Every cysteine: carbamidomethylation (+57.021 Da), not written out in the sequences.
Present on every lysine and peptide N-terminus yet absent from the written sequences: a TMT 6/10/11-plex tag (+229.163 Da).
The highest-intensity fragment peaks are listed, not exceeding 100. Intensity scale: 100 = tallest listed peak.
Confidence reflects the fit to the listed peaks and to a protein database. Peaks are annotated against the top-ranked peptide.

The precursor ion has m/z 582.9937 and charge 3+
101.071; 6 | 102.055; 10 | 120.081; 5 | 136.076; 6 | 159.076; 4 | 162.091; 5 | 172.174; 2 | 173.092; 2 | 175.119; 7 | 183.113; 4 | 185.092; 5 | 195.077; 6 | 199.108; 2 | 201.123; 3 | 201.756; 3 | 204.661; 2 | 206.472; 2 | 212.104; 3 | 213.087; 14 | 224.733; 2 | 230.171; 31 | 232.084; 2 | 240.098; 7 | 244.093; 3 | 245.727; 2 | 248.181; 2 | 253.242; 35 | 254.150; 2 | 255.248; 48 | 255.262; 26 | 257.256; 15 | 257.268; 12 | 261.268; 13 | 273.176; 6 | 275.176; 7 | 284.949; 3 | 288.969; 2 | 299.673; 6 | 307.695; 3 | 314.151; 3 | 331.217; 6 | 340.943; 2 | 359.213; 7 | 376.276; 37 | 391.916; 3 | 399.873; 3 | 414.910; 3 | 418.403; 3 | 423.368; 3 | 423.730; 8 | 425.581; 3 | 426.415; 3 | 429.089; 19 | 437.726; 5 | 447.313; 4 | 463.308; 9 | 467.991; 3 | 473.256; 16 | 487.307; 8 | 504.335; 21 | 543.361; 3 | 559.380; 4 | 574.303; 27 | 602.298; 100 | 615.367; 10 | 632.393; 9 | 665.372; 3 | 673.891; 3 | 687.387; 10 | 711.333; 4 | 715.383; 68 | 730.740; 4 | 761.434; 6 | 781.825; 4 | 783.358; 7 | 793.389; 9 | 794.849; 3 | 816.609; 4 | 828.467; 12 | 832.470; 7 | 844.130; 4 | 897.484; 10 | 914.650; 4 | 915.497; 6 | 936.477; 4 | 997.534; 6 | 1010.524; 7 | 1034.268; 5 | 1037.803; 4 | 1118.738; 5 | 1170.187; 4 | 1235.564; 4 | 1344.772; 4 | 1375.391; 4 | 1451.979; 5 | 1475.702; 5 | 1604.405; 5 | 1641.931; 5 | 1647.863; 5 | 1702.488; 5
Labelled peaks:
y1	376.276
y2	504.335
y3	632.393
y4	761.434
y5	832.470
b1	359.213
b2	473.256
b3	602.298
b4	715.383
b5	828.467
b6	915.497
y2-NH3	487.307
y3-NH3	615.367
b6-H2O	897.484
a1	331.217
a3	574.303
a4	687.387
imm. Q	101.071
imm. E	102.055
intact tag	230.171
Possible peptides:
#1 ENELLSAEQQK | very high, 99%
Modifications: only the fixed ones | Elemental formula: C69[13C]8H129N17[15N]2O26 | Calculated monoisotopic mass: 1745.9565 Da | Precursor error: +1.6 ppm | Intensity explained: 46% | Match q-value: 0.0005 | Taxon: Cyprinodon variegatus | Residues whose order the peaks leave open: none

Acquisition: Sample source (organism): Cyprinodon variegatus. The sample: run type: fraction series; material: liver; sex: male; TMT mix: 5 ethinyl estradiol 100 ng/L pools and 5 solvent control (DMSO) pools; time: 7 days exposure. Protein digestion was performed with trypsin. Instrument for these spectra: LTQ Orbitrap Elite.